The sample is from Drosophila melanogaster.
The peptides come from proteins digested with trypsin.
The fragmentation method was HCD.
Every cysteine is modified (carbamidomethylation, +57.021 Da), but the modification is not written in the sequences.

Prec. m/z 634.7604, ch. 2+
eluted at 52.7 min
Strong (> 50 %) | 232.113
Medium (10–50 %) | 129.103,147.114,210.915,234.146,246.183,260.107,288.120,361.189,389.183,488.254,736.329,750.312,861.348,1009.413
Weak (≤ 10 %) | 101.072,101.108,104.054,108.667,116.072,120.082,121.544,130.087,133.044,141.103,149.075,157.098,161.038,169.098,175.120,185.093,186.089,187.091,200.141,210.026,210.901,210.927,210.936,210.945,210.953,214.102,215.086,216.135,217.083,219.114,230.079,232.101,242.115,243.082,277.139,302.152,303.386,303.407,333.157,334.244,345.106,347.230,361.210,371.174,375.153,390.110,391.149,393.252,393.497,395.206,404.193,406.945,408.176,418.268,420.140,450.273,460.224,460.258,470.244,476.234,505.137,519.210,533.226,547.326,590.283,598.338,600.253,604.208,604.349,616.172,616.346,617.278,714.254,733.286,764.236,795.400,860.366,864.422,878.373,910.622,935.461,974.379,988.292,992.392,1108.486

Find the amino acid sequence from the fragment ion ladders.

The neutral mass of the precursor (m/z 634.7604, 2+) is 1267.506 Da.

Stepping through the y ions from the C-terminus, beginning from water plus a proton (19.018):
y1 147.114: +128.096 = K
y2 246.183: +99.069 = V
y3 361.210: +115.027 = D
y4 476.234: +115.024 = D
y5 590.283: +114.049 = N
y6 750.312: +160.029 = C(+57.02)
y7 878.373: +128.061 = Q
y8 1009.413: +131.040 = M
y9 1108.486: +99.073 = V
From the last y ion up to MH+: 160.03 = C(+57.02)

For the b series, read from the N-terminus and start from a proton (1.007):
b2 260.107: +259.100 = a gap, perhaps C(+57.02) + V, or M + Q
b3 391.149: +131.042 = M
b4 519.210: +128.061 = Q

The peptide in the match is CVMQCNDDVK, at 1267.500 Da by calculation.

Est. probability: 0.99
Explained peaks:
y(1)	147.11
y(2)	246.18
y(3)	361.21
y(4)	476.23
y(5)	590.28
y(6)	750.31
y(7)	878.37
y(8)	1009.41
y(9)	1108.49
b(2)	260.11
b(3)	391.15
b(4)	519.21
y(1)-H2O	129.10
y(1)-NH3	130.09
y(6)-NH3	733.29
y(7)-H2O	860.37
y(7)-NH3	861.35
y(8)-NH3	992.39
a(1)	133.04
a(2)	232.11
int(ND)	230.08
int(NDD)	345.11
int(CND)	390.11
int(MQC)	420.14
int(CNDD)	505.14
Imm-Q	101.07
Imm-K	101.11
Imm-M	104.05